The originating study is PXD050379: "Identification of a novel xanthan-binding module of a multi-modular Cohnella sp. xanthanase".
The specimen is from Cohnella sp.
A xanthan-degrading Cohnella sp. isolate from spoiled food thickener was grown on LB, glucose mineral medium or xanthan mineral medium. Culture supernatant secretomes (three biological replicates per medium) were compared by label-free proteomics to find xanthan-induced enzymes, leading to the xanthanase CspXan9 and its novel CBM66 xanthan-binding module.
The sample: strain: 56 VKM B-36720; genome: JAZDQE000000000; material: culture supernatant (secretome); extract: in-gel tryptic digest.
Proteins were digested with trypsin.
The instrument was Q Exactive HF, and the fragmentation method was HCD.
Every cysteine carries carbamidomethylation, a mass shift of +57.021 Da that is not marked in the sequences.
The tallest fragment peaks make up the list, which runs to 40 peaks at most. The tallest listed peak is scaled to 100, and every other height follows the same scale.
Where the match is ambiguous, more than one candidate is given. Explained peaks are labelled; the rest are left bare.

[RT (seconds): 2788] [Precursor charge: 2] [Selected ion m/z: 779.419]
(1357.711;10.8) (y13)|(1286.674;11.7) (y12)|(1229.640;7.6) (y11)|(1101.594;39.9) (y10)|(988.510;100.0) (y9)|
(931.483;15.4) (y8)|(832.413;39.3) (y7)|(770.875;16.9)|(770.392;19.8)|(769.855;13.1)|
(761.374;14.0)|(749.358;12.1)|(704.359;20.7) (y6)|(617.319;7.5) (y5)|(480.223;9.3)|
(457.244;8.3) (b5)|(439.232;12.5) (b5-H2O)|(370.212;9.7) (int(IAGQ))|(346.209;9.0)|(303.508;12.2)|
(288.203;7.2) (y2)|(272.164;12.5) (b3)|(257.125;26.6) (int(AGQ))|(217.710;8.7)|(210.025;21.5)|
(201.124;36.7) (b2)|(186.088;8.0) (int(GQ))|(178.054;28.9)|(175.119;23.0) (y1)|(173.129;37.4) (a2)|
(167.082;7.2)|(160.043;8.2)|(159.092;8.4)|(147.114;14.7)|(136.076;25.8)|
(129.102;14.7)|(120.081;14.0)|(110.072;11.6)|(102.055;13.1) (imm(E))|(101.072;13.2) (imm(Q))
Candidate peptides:
1) SIAGQLGVQSEEAIR (prob. 0.99)
Elemental formula: C65H112N20O24
Calculated monoisotopic mass: 1556.8158 Da
Matched intensity: 63%
Bond coverage: 11 of 14
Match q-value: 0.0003
Protein match: Flagellar hook-associated protein 1 (flgK, A0ABT6TVU5)